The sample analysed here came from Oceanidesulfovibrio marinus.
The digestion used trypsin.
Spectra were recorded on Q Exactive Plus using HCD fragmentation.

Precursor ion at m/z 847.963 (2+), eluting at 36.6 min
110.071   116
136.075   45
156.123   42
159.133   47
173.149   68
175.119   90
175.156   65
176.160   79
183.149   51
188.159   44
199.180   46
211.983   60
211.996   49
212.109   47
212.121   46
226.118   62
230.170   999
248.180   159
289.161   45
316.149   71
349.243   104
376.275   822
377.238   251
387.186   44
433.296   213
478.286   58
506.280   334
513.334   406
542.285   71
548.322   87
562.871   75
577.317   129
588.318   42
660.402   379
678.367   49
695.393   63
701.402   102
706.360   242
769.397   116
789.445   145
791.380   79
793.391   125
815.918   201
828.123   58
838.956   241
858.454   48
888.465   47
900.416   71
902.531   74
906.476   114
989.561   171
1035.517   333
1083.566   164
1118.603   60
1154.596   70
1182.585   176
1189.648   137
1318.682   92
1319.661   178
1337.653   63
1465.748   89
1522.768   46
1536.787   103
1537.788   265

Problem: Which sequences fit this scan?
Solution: [+229.1629]-FEAESLEFHK[+229.1629]
Probability: 99%
Could also be: none close

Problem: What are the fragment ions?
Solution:
ion	m/z
whole tag	230.170
y1	376.275
y2	513.334
y3	660.402
b2	506.280
b7	1035.517
b1	377.238
b4	706.360
prec-H2O^2	838.956
b8	1182.585
y6	989.561
y4	789.445
y8	1189.648
b3	577.317
b5	793.391
imm. H	110.071
b6	906.476
a1	349.243
y9	1318.682
y5	902.531
a8	1154.596
y7	1118.603
a2	478.286
a4	678.367
b6-H2O	888.465

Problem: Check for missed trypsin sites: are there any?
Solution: Zero missed sites.

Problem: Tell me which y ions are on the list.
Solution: y1, y2, y3, y4, y5, y6, y7, y8 and y9.